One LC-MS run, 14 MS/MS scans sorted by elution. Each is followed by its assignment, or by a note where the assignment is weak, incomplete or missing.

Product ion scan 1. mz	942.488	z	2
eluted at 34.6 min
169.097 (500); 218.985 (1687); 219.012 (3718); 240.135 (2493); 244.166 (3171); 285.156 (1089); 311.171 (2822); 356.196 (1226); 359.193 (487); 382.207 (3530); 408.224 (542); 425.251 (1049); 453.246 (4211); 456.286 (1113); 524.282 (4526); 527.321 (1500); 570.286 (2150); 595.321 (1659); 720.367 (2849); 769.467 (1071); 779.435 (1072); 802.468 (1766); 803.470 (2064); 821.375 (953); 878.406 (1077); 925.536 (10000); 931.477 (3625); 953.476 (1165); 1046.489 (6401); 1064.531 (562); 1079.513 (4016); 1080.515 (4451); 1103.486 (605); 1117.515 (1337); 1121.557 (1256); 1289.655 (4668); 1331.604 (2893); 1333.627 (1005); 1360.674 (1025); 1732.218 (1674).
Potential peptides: {"AAPAAAAAPAGPPK(cam)DPNDPK": "fair, 70%", "none of these": "speculative, 30%"}
Marked peaks: 240.14 (b3) | 244.17 (y2) | 285.16 (internal AAAA) | 311.17 (b4) | 359.19 (y3) | 382.21 (b5) | 425.25 (a6) | 453.25 (b6) | 524.28 (b7) | 570.29 (y5) | 595.32 (b8) | 1064.53 (y9) | 1121.56 (y10) | 1289.66 (y12) | 1360.67 (y13)

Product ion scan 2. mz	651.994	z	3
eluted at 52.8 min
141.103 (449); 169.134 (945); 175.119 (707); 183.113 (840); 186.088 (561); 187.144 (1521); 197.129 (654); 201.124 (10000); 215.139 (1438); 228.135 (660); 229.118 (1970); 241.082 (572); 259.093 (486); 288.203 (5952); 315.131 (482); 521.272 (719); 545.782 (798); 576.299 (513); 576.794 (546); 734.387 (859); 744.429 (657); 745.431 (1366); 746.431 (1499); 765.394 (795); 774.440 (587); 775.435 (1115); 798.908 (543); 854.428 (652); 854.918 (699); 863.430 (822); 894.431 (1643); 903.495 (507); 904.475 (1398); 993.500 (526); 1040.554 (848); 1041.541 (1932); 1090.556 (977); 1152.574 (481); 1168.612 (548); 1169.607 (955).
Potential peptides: {"DLEEANIQHESTLAN(deam)LR": "good, 90%"}
Mods: deamidation on N15 | Share of listed intensity explained: 74% | Cleavages seen: 9 of 16 | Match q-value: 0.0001
Marked peaks: 175.12 (y1) | 186.09 (internal AN) | 187.14 (internal TL-CO) | 197.13 (internal TL-H2O) | 201.12 (a2) | 215.14 (internal TL) | 228.14 (internal NI) | 229.12 (b2) | 241.08 (internal EE-H2O) | 259.09 (internal EE) | 288.20 (y2) | 315.13 (internal EAN) | 521.27 (y9 2+) | 576.30 (y10-H2O 2+) | 576.79 (y10-NH3 2+) | 734.39 (y13 2+) | 775.44 (y7) | 798.91 (y14 2+) | 854.43 (y15-H2O 2+) | 854.92 (y15-NH3 2+) | 863.43 (y15 2+) | 904.48 (y8) | 1041.54 (y9) | 1152.57 (y10-NH3) | 1169.61 (y10)

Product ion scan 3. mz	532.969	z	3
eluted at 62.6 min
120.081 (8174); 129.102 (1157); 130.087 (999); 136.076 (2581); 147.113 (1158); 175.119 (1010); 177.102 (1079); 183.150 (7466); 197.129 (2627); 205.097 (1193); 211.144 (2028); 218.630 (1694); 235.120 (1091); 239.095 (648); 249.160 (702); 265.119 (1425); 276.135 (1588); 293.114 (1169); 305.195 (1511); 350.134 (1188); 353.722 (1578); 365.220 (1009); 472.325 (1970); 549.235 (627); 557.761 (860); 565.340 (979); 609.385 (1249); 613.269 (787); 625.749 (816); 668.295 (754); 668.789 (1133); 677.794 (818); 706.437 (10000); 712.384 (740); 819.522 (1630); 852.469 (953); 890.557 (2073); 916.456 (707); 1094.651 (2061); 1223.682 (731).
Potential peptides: {"PIYEGFALPHAILR": "firm, 99%"}
Mods: none | Share of listed intensity explained: 73% | Cleavages seen: 9 of 13 | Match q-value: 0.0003 | Protein match: Actin, indirect flight muscle (Act88F, P83967) | Location: 165-178
Marked peaks: 120.08 (immonium F) | 136.08 (immonium Y) | 175.12 (y1) | 177.10 (internal GF-CO) | 183.15 (a2) | 205.10 (internal GF) | 211.14 (b2) | 235.12 (internal PH) | 265.12 (internal YE-CO) | 276.14 (internal GFA) | 293.11 (internal YE) | 305.20 (y5 2+) | 350.13 (internal YEG) | 353.72 (y6 2+) | 472.33 (y4) | 609.39 (y5) | 706.44 (y6) | 819.52 (y7) | 890.56 (y8) | 1094.65 (y10) | 1223.68 (y11)

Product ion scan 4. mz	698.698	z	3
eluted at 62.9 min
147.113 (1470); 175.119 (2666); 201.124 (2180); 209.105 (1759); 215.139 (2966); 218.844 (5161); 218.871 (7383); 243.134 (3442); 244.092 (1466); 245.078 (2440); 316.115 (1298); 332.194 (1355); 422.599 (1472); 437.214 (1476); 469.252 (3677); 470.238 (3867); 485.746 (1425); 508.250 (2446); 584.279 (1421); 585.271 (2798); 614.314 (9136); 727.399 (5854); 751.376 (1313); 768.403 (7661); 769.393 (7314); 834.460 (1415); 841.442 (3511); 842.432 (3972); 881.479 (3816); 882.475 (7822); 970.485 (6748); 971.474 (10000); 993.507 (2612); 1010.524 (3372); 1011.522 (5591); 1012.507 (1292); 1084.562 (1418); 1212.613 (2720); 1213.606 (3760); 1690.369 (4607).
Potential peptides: {"K(cm)LEADINELEIALDHANK": "fair, 65%", "none of these": "speculative, 35%"}
Marked peaks: 147.11 (y1) | 316.12 (internal EAD) | 332.19 (y3) | 437.21 (internal ALDH) | 469.25 (y4) | 584.28 (y5) | 751.38 (y7-NH3) | 768.40 (y7) | 842.43 (b7) | 881.48 (y8) | 971.47 (b8) | 993.51 (y9-NH3) | 1010.52 (y9) | 1084.56 (b9) | 1213.61 (b10)

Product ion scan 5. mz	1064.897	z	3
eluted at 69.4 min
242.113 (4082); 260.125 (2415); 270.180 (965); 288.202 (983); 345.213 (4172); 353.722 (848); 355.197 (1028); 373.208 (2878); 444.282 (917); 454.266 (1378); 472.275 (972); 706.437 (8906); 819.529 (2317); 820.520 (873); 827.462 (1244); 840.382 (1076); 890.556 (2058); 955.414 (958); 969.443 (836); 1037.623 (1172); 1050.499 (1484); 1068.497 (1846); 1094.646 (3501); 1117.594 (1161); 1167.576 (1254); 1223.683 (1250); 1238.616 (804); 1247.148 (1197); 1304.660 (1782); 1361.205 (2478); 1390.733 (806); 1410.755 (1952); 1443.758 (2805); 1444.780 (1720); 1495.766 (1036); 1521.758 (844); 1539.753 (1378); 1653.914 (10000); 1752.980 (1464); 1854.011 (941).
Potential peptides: {"TTGIVLDSGDGVSHTVPIYE(cam)GFALPHAILR": "tentative, 50%", "none of these": "tentative, 50%"}
Marked peaks: 242.11 (b3-H2O) | 260.13 (b3) | 270.18 (internal GIV) | 288.20 (y2) | 345.21 (y6-NH3 2+) | 353.72 (y6 2+) | 355.20 (b4-H2O) | 373.21 (b4) | 444.28 (a5) | 454.27 (b5-H2O) | 472.28 (b5) | 706.44 (y6) | 819.53 (y7) | 827.46 (y14 2+) | 890.56 (y8) | 1037.62 (y9) | 1094.65 (y10) | 1117.59 (y20 2+) | 1238.62 (y23-NH3 2+) | 1247.15 (y23 2+) | 1304.66 (y24 2+) | 1361.21 (b26 2+) | 1410.76 (y26 2+) | 1443.76 (y12) | 1495.77 (y28 2+) | 1521.76 (b16-H2O) | 1539.75 (b16) | 1653.91 (y14) | 1752.98 (y15) | 1854.01 (y16)

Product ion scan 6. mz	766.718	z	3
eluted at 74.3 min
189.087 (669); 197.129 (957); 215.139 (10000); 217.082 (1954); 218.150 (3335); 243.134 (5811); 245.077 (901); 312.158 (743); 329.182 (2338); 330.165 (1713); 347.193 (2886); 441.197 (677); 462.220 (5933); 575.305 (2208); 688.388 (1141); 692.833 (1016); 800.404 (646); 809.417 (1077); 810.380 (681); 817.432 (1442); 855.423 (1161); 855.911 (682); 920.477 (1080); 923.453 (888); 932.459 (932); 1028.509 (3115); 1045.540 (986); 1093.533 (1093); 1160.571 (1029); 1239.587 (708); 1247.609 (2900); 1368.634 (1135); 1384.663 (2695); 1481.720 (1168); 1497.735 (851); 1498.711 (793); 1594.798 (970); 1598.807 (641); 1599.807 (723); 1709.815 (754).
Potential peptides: {"LESELQTLHSDLDELLN(deam)EAK": "firm, 99%"}
Mods: deamidation on N17 | Share of listed intensity explained: 87% | Cleavages seen: 16 of 19 | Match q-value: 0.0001
Marked peaks: 189.09 (internal ES-CO) | 215.14 (a2) | 217.08 (internal ES) | 218.15 (y2) | 243.13 (b2) | 245.08 (internal DE) | 312.16 (b3-H2O) | 329.18 (y3-H2O) | 330.17 (b3) | 347.19 (y3) | 441.20 (b4-H2O) | 462.22 (y4) | 575.31 (y5) | 688.39 (y6) | 692.83 (y12 2+) | 800.40 (y7-NH3) | 817.43 (y7) | 855.42 (y15-NH3 2+) | 920.48 (y16 2+) | 932.46 (y8) | 1028.51 (y18 2+) | 1045.54 (y9) | 1160.57 (y10) | 1247.61 (y11) | 1384.66 (y12) | 1481.72 (b13) | 1497.74 (y13) | 1598.81 (y14) | 1599.81 (y14 isotope) | 1709.82 (y15-NH3)

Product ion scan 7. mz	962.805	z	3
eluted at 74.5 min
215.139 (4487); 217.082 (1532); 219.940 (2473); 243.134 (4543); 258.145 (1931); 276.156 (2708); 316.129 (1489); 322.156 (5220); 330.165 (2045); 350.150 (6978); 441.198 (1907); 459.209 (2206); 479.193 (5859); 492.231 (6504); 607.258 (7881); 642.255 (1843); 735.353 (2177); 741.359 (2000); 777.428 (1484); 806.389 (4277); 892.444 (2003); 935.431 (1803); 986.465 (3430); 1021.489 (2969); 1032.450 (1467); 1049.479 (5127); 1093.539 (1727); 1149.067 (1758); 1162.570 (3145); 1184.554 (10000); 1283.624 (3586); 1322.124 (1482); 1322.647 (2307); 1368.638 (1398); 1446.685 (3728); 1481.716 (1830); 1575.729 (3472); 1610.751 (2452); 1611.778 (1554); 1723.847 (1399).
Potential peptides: {"LESELQTLHSDLDELLNEAKN(deam)SEEK picked at isotope +1": "good, 90%"}
Mods: deamidation on N21 | Share of listed intensity explained: 54% | Cleavages seen: 15 of 24
Marked peaks: 215.14 (a2) | 217.08 (internal ES) | 243.13 (b2) | 258.15 (y2-H2O) | 276.16 (y2) | 330.17 (b3) | 441.20 (b4-H2O) | 459.21 (b4) | 492.23 (y4) | 607.26 (y5) | 735.35 (y6) | 741.36 (b13 2+) | 806.39 (y7) | 935.43 (y8) | 986.47 (y17 2+) | 1032.45 (y9-NH3) | 1049.48 (y9) | 1093.54 (y19 2+) | 1162.57 (y10) | 1322.12 (y23 2+) | 1481.72 (b13) | 1610.75 (b14) | 1723.85 (b15)

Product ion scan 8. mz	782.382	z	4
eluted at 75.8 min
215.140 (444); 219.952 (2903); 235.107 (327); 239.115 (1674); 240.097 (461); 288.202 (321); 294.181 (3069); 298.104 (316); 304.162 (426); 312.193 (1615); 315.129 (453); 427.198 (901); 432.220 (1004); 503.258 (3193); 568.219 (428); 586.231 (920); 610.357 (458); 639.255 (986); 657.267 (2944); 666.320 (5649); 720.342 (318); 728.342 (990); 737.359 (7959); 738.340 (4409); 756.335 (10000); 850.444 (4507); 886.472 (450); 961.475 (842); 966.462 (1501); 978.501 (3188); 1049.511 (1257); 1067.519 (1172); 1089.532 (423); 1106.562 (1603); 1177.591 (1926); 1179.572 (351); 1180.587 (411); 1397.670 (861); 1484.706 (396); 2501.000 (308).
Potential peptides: {"THTMDAVPLTLGQEFSGYAQQLAYAQER picked at isotope +1": "firm, 98%"}
Mods: none | Share of listed intensity explained: 84% | Cleavages seen: 17 of 27 | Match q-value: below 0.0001 | Protein match: fumarate hydratase (Fum1, Q8SXM1) | Location: 219-246
Marked peaks: 215.14 (internal LT) | 235.11 (internal FS) | 239.12 (b2) | 294.18 (internal PLT-H2O) | 304.16 (y2) | 312.19 (internal PLT) | 315.13 (internal GQE) | 427.20 (b8 2+) | 432.22 (y3) | 503.26 (y4) | 568.22 (b5-H2O) | 586.23 (b5) | 610.36 (internal PLTLGQ) | 639.26 (b6-H2O) | 657.27 (b6) | 666.32 (y5) | 728.34 (a7) | 737.36 (y6) | 756.34 (b7) | 850.44 (y7) | 961.48 (y8-NH3) | 978.50 (y8) | 1049.51 (b10-H2O) | 1067.52 (b10) | 1089.53 (y9-NH3) | 1106.56 (y9) | 1177.59 (y10) | 1397.67 (y12) | 1484.71 (y13)

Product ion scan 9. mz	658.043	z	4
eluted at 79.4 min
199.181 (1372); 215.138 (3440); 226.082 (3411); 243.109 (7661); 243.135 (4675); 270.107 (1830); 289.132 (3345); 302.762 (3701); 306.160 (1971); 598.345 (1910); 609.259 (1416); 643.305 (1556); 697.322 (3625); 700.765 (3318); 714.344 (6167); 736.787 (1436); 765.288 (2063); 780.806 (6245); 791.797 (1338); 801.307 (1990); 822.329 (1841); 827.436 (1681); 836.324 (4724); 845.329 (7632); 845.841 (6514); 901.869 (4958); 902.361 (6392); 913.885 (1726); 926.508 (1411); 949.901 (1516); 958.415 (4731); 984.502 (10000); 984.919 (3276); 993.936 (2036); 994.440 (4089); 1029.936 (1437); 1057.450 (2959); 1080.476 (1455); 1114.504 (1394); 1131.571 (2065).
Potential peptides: {"NQIDTAALIEMLTGKGEEEEEEAA with a calcium ion in place of two protons (+37.947 Da) (unlocalised)": "tentative, 40%", "none of these": "tentative, 60%"}
Marked peaks: 215.14 (internal LT) | 226.08 (b2-NH3) | 243.11 (b2) | 243.14 (internal IE) | 643.31 (b6) | 697.32 (b7-NH3) | 714.34 (b7) | 780.81 (y14 2+) | 827.44 (b8) | 836.32 (y15-H2O 2+) | 845.33 (y15 2+) | 901.87 (y16 2+) | 949.90 (y17-NH3 2+) | 958.42 (y17 2+) | 984.92 (y18-H2O 2+) | 993.94 (y18 2+) | 994.44 (y18 2+ isotope)

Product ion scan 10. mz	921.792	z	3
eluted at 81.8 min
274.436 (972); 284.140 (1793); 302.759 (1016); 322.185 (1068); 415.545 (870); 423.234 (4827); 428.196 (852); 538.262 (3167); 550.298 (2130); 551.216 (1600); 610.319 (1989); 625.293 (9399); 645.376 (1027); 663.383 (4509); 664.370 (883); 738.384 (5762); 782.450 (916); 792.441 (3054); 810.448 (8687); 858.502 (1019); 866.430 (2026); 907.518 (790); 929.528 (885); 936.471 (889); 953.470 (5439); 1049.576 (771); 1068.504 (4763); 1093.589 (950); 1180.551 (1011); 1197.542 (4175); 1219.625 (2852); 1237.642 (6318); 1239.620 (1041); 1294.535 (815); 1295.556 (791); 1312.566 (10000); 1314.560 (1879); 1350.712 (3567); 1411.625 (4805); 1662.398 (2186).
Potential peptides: {"EGILHLFPWSGIVDEDSQLSDTFR picked at isotope +2": "firm, 99%"}
Mods: none | Share of listed intensity explained: 86% | Cleavages seen: 17 of 23 | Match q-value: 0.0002 | Protein match: Proline dehydrogenase 1, mitochondrial (slgA, Q04499) | Location: 377-400
Marked peaks: 284.14 (internal PW) | 322.19 (y2) | 423.23 (y3) | 428.20 (internal PWSG) | 538.26 (y4) | 550.30 (b5) | 610.32 (b11-H2O 2+) | 625.29 (y5) | 645.38 (b6-H2O) | 663.38 (b6) | 738.38 (y6) | 792.44 (b7-H2O) | 810.45 (b7) | 866.43 (y7) | 907.52 (b8) | 953.47 (y8) | 1068.50 (y9) | 1093.59 (b9) | 1197.54 (y10) | 1219.63 (b11-H2O) | 1237.64 (b11) | 1294.54 (y11-H2O) | 1295.56 (y11-NH3) | 1312.57 (y11) | 1350.71 (b12) | 1411.63 (y12)

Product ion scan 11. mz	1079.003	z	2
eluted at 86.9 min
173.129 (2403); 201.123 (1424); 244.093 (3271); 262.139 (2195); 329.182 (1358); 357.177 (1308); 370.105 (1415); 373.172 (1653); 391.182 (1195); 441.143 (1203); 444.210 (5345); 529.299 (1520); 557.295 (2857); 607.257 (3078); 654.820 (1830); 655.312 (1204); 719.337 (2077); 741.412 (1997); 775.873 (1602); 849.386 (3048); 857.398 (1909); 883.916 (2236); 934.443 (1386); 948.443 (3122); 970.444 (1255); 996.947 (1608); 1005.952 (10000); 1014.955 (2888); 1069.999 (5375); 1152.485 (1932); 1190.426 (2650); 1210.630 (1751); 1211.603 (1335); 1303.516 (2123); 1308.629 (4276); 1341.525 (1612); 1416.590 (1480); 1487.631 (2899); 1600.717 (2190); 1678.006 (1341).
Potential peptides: {"SLQDIIAILGMDELSEEDK and a calcium ion in place of two protons (+37.947 Da), position not fixed by the fragments": "good, 90%"}
Marked peaks: 173.13 (a2) | 201.12 (b2) | 244.09 (internal QD) | 262.14 (y2) | 329.18 (b3) | 357.18 (internal LQD) | 373.17 (y3-H2O) | 391.18 (y3) | 444.21 (b4) | 529.30 (a5) | 557.30 (b5) | 607.26 (y5) | 741.41 (b7) | 849.39 (y7) | 857.40 (y15 2+) | 970.44 (y17-NH3 2+) | 1070.00 (precursor-H2O 2+) | 1190.43 (y10) | 1303.52 (y11) | 1308.63 (b12) | 1416.59 (y12) | 1487.63 (y13) | 1600.72 (y14)

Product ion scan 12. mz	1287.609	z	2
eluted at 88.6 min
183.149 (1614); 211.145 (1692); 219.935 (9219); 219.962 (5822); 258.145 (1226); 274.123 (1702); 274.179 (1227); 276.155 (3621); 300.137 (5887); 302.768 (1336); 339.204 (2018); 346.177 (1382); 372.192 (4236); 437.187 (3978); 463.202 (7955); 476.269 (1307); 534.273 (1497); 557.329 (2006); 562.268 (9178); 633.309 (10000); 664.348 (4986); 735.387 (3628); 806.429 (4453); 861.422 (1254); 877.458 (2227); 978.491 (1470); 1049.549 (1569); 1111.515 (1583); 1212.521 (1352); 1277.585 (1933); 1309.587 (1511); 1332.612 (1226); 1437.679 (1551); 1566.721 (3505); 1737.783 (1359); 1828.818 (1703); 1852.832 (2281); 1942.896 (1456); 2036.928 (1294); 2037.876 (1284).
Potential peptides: {"(+26)-LC(cam)YVALDFEQEMATAAASTSLEK": "good, 90%"}
Mods: an acetaldehyde adduct on the N-terminus and carbamidomethylation on C2 | Share of listed intensity explained: 57% | Cleavages seen: 16 of 22 | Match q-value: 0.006
Marked peaks: 258.15 (y2-H2O) | 276.16 (y2) | 300.14 (b2) | 463.20 (b3) | 476.27 (y4) | 534.27 (a4) | 562.27 (b4) | 633.31 (b5) | 664.35 (y6) | 735.39 (y7) | 806.43 (y8) | 861.42 (b7) | 877.46 (y9) | 978.49 (y10) | 1049.55 (y11) | 1437.68 (y14) | 1566.72 (y15) | 1828.82 (y17)

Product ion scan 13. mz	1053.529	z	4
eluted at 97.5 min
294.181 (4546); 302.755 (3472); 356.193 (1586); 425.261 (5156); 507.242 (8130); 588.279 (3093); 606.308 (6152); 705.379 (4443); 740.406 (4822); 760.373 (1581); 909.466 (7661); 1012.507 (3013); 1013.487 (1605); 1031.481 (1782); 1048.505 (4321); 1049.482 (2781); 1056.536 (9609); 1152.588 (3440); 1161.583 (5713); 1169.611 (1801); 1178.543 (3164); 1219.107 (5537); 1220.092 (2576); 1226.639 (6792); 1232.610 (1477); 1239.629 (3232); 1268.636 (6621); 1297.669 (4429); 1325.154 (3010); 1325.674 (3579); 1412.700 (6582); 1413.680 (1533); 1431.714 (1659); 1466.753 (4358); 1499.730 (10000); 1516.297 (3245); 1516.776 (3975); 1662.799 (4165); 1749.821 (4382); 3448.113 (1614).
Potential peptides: {"YFTDLFDYLPLTALVDGQIFC(cam)LHGGLSPSIDSLDHIR picked at isotope +2": "good, 90%"}
Mods: carbamidomethylation on C21 | Share of listed intensity explained: 33% | Cleavages seen: 12 of 36 | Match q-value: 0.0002 | Protein match: Serine/threonine-protein phosphatase PP2A (mts, P23696) | Location: 145-181
Marked peaks: 425.26 (y3) | 705.38 (y13 2+) | 740.41 (y6) | 1012.51 (y18 2+) | 1152.59 (y10) | 1161.58 (y21 2+) | 1178.54 (b9) | 1219.11 (y22 2+) | 1239.63 (y11) | 1268.64 (y23 2+) | 1325.15 (y24 2+) | 1466.75 (y14) | 1516.30 (y28 2+)

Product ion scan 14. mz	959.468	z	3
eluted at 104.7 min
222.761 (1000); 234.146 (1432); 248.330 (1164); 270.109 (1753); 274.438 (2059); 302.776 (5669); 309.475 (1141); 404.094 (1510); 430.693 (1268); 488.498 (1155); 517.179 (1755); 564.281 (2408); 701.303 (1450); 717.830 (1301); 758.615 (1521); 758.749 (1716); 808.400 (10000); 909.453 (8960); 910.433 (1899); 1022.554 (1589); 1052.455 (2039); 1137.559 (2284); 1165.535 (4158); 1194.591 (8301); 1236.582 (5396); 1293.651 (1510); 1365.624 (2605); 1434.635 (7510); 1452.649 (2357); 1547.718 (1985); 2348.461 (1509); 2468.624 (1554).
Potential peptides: {"C(cam)MELALVHDLAESLVGDITPFC(cam)GISK picked at isotope +1": "good, 90%"}
Mods: carbamidomethylation on C1 and carbamidomethylation on C22 | Share of listed intensity explained: 44% | Cleavages seen: 8 of 25 | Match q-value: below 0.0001
Marked peaks: 234.15 (y2) | 564.28 (y5) | 808.40 (y7) | 909.45 (y8) | 1137.56 (y10) | 1194.59 (y11) | 1236.58 (b22 2+) | 1293.65 (y12)

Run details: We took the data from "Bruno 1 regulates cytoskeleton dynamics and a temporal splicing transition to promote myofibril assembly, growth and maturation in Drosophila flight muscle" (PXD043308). organism=Drosophila melanogaster. The sample: material: flight muscle. The digest was prepared with trypsin. Data were collected with HCD fragmentation on Q Exactive HF.